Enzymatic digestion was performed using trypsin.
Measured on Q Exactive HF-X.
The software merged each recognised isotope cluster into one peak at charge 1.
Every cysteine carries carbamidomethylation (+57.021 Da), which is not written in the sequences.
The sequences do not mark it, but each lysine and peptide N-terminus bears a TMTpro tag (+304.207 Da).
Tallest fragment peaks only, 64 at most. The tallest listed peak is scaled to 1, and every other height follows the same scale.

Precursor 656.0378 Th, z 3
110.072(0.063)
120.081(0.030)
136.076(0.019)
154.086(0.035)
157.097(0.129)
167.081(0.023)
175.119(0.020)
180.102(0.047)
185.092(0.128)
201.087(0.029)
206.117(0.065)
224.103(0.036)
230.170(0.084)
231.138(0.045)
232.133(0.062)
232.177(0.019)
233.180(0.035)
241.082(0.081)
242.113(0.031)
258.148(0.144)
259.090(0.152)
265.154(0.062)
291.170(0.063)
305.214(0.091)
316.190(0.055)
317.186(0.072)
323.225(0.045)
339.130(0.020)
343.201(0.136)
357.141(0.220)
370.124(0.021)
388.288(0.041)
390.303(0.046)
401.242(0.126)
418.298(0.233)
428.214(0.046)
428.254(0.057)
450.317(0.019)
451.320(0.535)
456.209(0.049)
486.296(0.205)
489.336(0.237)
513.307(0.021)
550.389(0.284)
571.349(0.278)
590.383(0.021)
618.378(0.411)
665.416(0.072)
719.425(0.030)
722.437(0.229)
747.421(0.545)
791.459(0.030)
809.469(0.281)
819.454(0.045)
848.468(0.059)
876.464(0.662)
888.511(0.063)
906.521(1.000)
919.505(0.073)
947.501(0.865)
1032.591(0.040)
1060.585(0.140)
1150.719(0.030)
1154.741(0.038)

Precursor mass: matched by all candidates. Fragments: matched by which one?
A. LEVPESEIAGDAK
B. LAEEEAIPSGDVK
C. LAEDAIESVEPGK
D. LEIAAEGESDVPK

Choose B, LAEEEAIPSGDVK. A count of matched b and y ions gives 2 for A, 13 for B, 4 for C and 2 for D.

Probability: 99%
Fragment ions: 451.320: y1, 550.389: y2, 665.416: y3, 722.437: y4, 809.469: y5, 906.521: y6, 418.298: b1, 489.336: b2, 618.378: b3, 747.421: b4, 876.464: b5, 947.501: b6, 1060.585: b7, 791.459: y5-H2O, 888.511: y6-H2O, 390.303: a1, 590.383: a3, 719.425: a4, 848.468: a5, 919.505: a6, 1032.591: a7, 157.097: internal PS-CO, 167.081: internal PS-H2O, 185.092: internal PS, 201.087: internal AE, 224.103: internal PSG-H2O, 241.082: internal EE-H2O, 242.113: internal PSG, 259.090: internal EE, 357.141: internal PSGD, 456.209: internal PSGDV, 305.214: cleaved tag